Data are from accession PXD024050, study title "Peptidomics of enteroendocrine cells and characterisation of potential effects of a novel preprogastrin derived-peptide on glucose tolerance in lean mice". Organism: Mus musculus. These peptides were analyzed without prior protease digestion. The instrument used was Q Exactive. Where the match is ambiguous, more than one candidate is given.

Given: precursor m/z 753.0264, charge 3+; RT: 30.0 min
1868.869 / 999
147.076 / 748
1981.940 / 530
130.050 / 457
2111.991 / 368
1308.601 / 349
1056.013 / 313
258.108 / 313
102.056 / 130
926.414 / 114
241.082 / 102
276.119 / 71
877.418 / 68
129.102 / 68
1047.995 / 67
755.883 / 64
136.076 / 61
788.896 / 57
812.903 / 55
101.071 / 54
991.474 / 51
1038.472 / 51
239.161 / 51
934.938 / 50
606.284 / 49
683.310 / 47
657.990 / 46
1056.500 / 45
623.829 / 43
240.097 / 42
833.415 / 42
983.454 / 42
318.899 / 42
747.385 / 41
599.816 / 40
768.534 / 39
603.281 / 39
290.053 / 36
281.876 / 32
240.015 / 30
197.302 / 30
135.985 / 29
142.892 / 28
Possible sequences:
- KPRSQLQDASSGPGTNEDLEQ 0.90
Modified residues: none
Calculated mass: 2256.0618 Da
Precursor mass error: -2.0 ppm
Explained intensity: 61%
Taxon: Mus musculus
Peaks accounted for: 101.071 immonium Q, 102.056 immonium E, 130.050 y1-NH3, 147.076 y1, 258.108 y2-H2O, 276.119 y2, 599.816 b11++, 755.883 b15++, 812.903 b16++, 877.418 b17++, 934.938 b18++, 991.474 b19++, 1868.869 b18, 1981.940 b19